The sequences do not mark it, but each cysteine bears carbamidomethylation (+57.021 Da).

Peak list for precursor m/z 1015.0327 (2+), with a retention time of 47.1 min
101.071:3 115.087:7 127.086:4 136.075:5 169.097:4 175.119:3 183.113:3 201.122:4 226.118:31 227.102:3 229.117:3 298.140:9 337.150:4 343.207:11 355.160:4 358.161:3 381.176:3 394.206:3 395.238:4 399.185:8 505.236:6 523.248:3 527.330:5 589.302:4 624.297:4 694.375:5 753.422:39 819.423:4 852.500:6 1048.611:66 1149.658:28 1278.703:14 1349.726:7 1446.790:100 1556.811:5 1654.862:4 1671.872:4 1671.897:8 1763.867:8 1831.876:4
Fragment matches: [(175.119, "y(1) +R"), (343.207, "y(3) +PA"), (527.330, "y(5) +AI"), (753.422, "y(7) +PE"), (1048.611, "y(10) +PVV"), (1149.658, "y(11) +T"), (1278.703, "y(12) +E"), (1349.726, "y(13) +A"), (1446.790, "y(14) +P"), (1671.897, "y(16) +PQ"), (229.117, "b(2) +EV"), (358.161, "b(3) +E"), (1654.862, "y(16)-17"), (201.122, "a(2)"), (169.097, "internal PA"), (226.118, "internal PQ"), (227.102, "internal EP"), (298.140, "internal PAE"), (337.150, "internal EPQ-18"), (355.160, "internal EPQ"), (394.206, "internal PQPA"), (399.185, "internal PAET"), (523.248, "internal PQPAE"), (624.297, "internal PQPAET"), (101.071, "Imm-Q")]
First choice: EVEPQPAETPVVPEAIPAR (very strong, 99%)
Mods: none
Formula: C90H145N23O30
Monoisotopic mass: 2028.0528 Da
Mass error: -0.9 ppm
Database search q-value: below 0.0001
Protein match: ADAMTS-like 5 (Adamtsl5, D3Z689)
Taxon: Mus musculus
Residues the ladder does not order: E1-V2, P4-Q5, P10-V12, P13-E14, A15-I16, P17-A18

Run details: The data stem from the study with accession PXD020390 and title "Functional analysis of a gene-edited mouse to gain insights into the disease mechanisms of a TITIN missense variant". This sample is of Mus musculus origin. The study characterises a CRISPR-edited mouse carrying the titin A178D missense variant, which is linked to non-compaction and dilated cardiomyopathy, to find the disease mechanism. Unsupervised proteomics compared hearts from wild-type and homozygous A178D littermates, with the myofilament and cytoplasmic protein fractions analysed separately. Experimental condition: material: heart. The sample was digested using trypsin. Measurements were performed with Q Exactive as the instrument.